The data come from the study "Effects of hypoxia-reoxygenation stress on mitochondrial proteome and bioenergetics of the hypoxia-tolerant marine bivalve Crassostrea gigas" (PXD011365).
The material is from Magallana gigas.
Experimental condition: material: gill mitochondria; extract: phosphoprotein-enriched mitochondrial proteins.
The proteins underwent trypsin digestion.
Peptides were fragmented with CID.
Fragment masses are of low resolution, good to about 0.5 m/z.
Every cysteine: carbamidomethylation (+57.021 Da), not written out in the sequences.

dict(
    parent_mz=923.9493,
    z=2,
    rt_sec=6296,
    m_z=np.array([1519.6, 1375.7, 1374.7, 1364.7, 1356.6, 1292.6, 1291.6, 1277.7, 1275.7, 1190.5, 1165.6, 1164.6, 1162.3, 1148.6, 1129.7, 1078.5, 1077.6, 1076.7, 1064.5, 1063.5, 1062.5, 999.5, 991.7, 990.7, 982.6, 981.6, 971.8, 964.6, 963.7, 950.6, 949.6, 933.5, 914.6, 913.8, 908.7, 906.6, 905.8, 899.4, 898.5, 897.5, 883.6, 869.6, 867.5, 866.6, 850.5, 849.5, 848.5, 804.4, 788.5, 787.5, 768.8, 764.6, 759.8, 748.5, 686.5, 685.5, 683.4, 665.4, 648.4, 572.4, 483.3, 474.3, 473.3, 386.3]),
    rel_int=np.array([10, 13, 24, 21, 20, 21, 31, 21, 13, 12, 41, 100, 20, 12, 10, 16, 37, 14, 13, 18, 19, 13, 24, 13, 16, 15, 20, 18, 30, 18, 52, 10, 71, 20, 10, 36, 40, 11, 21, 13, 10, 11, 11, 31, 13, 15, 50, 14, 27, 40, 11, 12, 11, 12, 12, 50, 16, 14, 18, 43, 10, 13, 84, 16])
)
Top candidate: FYGDSLSQTYLVSGGPR (prob. 99%)
Chemical formula: C83H123N21O27 | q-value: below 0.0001 | Organism: Magallana gigas | Precursor neutral mass: 1845.884 Da
Peak labels:
- y4, 386.3
- y5, 473.3
- y5 isotope, 474.3
- b4, 483.3
- y6, 572.4
- b6-H2O, 665.4
- b6, 683.4
- y7, 685.5
- y7 isotope, 686.5
- y8, 848.5
- y8 isotope, 849.5
- b8, 898.5
- b8 isotope, 899.4
- p-H2O++, 914.6
- y9, 949.6
- y9 isotope, 950.6
- b9-H2O, 981.6
- b9, 999.5
- y10, 1077.6
- y10 isotope, 1078.5
- y11, 1164.6
- y11 isotope, 1165.6
- b11, 1275.7
- y12, 1277.7
- b12-H2O, 1356.6
- y13, 1364.7
- b12, 1374.7
- b12 isotope, 1375.7